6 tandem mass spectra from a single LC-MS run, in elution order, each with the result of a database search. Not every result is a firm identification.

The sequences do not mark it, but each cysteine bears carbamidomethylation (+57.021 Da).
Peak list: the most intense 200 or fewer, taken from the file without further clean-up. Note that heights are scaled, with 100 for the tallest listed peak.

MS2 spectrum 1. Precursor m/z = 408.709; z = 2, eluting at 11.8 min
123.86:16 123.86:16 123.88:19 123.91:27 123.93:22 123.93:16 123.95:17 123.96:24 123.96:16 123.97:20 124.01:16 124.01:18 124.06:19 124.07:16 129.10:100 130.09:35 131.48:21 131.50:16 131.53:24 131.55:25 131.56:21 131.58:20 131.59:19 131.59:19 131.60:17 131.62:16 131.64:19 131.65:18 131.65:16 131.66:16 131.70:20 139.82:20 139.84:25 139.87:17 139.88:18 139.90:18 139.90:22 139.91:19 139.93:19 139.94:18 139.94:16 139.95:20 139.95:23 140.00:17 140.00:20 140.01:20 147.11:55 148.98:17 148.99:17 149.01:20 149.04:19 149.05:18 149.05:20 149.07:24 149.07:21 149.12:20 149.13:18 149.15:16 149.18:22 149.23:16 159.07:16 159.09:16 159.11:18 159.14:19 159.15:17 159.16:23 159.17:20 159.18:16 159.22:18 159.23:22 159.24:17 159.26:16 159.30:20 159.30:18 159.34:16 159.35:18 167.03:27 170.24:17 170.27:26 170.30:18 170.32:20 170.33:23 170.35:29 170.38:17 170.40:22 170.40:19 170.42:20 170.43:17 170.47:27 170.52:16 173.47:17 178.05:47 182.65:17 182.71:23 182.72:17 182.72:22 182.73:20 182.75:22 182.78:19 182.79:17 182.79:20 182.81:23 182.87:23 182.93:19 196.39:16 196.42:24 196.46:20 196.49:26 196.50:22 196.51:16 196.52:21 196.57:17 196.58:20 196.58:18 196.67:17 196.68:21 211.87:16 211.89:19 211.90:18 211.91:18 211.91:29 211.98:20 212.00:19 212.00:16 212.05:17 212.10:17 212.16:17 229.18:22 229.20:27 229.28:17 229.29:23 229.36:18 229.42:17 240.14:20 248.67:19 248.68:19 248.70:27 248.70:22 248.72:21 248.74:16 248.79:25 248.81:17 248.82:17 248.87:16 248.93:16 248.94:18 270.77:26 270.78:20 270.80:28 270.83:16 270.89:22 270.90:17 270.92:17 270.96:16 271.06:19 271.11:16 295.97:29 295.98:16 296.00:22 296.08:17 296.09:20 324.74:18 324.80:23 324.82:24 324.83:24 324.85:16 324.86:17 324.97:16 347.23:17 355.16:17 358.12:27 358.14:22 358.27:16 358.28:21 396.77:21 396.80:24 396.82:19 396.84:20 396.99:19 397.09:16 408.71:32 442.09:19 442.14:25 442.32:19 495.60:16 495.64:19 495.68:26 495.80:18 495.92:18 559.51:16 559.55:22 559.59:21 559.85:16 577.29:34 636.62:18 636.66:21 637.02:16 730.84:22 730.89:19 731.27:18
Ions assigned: -
Rank 1: not identified

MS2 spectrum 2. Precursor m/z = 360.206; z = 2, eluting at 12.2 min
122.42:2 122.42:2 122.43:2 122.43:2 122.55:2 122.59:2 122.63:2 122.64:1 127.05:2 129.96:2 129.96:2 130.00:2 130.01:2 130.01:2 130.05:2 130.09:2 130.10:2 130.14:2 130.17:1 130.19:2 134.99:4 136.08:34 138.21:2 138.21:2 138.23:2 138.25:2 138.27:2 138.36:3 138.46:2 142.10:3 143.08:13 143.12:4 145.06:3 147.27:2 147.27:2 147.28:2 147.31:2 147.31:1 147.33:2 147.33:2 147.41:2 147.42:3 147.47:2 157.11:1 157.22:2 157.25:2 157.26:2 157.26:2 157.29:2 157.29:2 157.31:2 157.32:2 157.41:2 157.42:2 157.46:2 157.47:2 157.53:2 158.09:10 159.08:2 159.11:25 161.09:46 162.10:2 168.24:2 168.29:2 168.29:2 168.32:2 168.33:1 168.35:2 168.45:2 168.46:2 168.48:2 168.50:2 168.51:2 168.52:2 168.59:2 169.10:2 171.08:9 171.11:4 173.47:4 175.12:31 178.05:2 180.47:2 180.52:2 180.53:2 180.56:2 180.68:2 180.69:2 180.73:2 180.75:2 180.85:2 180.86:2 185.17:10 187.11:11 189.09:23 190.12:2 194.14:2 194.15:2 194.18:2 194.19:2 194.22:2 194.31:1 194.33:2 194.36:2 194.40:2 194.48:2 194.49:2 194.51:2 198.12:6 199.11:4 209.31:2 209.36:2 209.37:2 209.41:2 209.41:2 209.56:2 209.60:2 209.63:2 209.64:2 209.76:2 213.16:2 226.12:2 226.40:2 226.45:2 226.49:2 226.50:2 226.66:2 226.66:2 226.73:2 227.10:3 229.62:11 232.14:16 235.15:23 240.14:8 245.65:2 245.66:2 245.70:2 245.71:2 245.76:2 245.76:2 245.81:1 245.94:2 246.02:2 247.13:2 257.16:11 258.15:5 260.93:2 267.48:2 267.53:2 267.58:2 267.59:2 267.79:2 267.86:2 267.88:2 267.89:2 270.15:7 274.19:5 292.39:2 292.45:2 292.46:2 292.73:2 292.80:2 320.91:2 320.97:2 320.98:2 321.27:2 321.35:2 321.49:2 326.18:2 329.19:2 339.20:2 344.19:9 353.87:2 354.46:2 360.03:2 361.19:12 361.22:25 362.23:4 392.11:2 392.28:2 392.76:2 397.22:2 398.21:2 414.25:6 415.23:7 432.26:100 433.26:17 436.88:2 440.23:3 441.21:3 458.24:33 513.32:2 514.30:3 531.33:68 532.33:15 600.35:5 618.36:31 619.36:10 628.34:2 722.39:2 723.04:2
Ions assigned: [(175.12, "y1"), (274.19, "y2"), (432.26, "y4"), (531.33, "y5"), (618.36, "y6"), (189.09, "b2"), (157.11, "y1-H2O"), (158.09, "y1-NH3"), (257.16, "y2-NH3"), (344.19, "y3-NH3"), (414.25, "y4-H2O"), (415.23, "y4-NH3"), (513.32, "y5-H2O"), (514.30, "y5-NH3"), (600.35, "y6-H2O"), (171.08, "b2-H2O"), (270.15, "b3-H2O"), (161.09, "a2"), (143.12, "internal-VA-CO"), (159.08, "internal-AS"), (159.11, "internal-SV-CO"), (169.10, "internal-SV-H2O"), (171.11, "internal-VA"), (187.11, "internal-SV"), (240.14, "internal-SVA-H2O"), (258.15, "internal-SVA"), (162.10, "a2 M+1"), (433.26, "y4 M+1"), (532.33, "y5 M+1"), (619.36, "y6 M+1")]
Rank 1: TSVASVR
Posterior probability: 90%
Runners-up: none

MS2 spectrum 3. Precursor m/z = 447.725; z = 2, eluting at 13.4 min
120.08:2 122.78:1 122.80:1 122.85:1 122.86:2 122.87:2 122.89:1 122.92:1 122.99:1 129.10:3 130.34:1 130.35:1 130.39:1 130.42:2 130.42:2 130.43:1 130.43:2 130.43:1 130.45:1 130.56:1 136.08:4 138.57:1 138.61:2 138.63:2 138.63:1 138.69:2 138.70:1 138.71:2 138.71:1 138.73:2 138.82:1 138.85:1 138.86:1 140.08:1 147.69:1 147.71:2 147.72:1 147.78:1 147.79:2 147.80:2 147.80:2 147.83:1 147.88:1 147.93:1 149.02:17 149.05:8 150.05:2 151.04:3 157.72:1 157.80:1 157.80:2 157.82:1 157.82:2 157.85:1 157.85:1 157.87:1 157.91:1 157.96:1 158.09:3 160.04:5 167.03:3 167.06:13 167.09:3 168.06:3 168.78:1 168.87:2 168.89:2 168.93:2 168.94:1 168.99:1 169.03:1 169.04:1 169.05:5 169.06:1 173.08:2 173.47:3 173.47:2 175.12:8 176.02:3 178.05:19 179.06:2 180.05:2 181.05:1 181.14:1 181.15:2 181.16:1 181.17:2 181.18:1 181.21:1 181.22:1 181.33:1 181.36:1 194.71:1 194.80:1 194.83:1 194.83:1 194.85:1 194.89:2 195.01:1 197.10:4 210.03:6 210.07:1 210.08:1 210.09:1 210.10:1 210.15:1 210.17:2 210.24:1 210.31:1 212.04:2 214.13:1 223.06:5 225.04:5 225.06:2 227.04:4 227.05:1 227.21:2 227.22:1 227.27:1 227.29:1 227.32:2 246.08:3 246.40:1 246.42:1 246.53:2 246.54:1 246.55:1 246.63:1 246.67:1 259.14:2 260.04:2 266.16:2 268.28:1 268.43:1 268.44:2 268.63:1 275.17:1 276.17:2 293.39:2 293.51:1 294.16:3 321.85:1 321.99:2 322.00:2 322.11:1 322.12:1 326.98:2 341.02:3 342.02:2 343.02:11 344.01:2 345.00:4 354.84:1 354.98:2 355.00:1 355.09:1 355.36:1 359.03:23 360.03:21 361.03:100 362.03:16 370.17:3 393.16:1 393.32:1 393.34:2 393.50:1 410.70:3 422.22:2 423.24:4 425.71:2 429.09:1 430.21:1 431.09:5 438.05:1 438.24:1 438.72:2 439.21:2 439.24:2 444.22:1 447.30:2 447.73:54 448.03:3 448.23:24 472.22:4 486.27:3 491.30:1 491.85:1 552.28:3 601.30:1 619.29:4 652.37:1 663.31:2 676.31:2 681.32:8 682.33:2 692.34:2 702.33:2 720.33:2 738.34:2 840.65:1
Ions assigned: -
Rank 1: unassigned

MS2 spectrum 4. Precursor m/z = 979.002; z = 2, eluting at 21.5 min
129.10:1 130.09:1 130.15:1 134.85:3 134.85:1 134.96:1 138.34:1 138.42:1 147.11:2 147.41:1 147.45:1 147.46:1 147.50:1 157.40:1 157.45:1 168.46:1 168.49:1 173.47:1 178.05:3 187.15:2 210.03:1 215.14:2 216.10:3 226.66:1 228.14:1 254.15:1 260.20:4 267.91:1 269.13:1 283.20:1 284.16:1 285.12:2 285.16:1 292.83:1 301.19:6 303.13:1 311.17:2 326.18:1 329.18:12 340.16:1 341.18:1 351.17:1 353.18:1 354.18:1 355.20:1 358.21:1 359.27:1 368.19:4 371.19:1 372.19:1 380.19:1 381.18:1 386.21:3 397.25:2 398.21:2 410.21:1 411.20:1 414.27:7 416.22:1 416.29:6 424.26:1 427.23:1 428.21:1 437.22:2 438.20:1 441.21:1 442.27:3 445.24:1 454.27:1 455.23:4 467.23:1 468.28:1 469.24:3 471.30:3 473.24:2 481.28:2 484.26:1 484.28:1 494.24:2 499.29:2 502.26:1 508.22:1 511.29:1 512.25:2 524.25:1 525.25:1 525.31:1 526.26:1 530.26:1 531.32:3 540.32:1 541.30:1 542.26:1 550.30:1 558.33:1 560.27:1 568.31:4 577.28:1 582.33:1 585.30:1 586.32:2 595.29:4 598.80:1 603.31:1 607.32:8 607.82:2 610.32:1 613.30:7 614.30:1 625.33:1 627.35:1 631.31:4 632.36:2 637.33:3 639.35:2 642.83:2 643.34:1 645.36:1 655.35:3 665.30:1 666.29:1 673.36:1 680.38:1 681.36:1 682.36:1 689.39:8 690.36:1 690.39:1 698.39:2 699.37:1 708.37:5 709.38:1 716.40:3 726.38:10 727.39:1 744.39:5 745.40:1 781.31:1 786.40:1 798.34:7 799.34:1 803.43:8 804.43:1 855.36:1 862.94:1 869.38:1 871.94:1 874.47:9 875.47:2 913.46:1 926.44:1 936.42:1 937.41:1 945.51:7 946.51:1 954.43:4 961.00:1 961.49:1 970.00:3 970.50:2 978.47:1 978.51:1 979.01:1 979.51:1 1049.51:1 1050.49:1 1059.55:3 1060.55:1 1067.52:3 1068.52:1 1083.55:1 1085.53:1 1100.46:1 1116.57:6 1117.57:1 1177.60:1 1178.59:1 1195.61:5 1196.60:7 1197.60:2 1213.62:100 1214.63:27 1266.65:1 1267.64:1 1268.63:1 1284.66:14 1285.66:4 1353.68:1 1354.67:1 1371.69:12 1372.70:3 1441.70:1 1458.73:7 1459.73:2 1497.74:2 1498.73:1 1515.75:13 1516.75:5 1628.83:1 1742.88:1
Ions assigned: -
Rank 1: not identified

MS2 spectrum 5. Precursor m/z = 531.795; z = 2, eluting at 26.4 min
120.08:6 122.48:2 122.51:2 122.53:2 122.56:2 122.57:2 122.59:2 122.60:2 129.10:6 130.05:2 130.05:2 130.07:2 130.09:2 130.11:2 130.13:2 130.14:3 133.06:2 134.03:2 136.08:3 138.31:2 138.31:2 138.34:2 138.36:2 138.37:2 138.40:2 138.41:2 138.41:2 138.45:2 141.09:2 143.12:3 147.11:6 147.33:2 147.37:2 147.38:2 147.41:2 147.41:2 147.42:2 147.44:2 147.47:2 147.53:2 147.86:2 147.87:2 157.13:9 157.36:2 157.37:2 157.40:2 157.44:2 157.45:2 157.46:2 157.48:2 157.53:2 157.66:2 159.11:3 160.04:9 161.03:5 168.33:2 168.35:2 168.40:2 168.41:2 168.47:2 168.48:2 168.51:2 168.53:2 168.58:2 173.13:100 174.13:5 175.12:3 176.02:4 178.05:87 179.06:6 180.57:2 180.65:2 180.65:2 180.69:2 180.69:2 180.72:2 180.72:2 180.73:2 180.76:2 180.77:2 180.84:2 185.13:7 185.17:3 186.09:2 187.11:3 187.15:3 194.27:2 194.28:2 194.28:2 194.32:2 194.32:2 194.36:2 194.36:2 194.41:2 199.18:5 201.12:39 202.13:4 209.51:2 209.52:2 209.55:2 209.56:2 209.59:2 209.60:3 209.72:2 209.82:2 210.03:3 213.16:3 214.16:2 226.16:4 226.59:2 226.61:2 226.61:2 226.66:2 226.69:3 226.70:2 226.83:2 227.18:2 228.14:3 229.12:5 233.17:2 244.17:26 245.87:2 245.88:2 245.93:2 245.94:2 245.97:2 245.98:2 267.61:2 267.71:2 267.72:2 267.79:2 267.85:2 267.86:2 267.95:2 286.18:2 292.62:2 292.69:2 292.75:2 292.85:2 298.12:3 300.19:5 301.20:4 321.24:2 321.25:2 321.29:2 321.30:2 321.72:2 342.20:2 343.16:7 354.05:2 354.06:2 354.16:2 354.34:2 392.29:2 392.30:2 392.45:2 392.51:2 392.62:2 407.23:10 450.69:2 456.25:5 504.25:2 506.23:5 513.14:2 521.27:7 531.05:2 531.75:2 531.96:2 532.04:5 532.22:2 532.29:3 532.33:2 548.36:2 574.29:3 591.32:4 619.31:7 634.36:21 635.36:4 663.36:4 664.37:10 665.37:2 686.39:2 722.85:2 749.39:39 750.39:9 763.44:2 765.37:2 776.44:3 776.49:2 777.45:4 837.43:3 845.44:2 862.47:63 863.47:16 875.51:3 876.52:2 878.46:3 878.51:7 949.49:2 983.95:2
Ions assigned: [(147.11, "y1"), (244.17, "y2"), (407.23, "y3"), (521.27, "y4"), (634.36, "y5"), (749.39, "y6"), (862.47, "y7"), (201.12, "b2"), (129.10, "y1-H2O"), (130.09, "y1-NH3"), (226.16, "y2-H2O"), (504.25, "y4-NH3"), (845.44, "y7-NH3"), (173.13, "a2"), (199.18, "internal-LL-CO"), (227.18, "internal-LL"), (228.14, "internal-LN"), (229.12, "internal-LD"), (342.20, "internal-LLD"), (343.16, "internal-DLN"), (456.25, "internal-LDLN"), (506.23, "internal-DLNY"), (136.08, "immonium Y"), (174.13, "a2 M+1"), (202.13, "b2 M+1"), (635.36, "y5 M+1"), (750.39, "y6 M+1"), (863.47, "y7 M+1")]
Rank 1: SLLDLNYPK
Posterior probability: 99%
Runners-up: none

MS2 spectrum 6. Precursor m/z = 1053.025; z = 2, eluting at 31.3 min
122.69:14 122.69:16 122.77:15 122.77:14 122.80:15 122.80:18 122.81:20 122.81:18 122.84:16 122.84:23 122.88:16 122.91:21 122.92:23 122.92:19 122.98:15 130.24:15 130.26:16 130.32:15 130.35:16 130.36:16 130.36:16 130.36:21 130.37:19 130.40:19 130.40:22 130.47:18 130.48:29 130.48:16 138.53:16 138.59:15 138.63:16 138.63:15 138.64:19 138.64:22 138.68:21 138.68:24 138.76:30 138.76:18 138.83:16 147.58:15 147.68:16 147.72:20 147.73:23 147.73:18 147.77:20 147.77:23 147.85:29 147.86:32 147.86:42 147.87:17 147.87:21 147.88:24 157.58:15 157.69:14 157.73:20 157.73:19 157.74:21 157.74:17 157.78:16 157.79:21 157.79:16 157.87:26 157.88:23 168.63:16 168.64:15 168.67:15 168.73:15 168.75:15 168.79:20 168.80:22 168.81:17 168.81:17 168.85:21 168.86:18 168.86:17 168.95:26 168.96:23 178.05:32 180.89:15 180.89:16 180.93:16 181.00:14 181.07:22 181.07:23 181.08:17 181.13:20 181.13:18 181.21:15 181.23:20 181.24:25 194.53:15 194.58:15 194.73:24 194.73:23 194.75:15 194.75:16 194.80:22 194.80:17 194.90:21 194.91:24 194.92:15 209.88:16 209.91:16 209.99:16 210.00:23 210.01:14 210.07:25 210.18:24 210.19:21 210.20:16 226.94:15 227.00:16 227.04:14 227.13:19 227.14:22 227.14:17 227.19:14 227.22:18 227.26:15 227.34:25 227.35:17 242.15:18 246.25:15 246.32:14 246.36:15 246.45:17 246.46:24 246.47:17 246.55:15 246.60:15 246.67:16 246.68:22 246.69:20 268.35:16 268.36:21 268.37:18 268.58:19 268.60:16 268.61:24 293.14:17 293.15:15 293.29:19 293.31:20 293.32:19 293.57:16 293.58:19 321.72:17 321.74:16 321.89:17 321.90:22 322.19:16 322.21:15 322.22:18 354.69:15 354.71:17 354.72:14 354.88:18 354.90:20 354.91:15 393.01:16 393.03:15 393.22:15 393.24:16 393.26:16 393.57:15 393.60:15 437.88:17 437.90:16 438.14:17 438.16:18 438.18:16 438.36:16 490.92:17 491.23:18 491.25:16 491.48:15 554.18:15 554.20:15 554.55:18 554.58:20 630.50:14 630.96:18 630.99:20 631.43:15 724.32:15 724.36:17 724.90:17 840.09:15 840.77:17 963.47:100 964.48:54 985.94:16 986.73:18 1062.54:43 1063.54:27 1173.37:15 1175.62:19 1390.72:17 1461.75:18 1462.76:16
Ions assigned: -
Rank 1: not identified

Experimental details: The analysed material came from Candidatus Kuenenia stuttgartensis. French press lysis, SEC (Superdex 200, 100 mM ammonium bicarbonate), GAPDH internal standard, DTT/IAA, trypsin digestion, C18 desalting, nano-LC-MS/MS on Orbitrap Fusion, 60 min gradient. Conditions of this sample: run type: fraction series; strain: CSTR1; material: cell extract; extract: size exclusion fraction F4 (0.5 mL); fraction: F4. Enzymatic digestion was performed using trypsin. The spectra come from Orbitrap Fusion, and fragmentation was by HCD.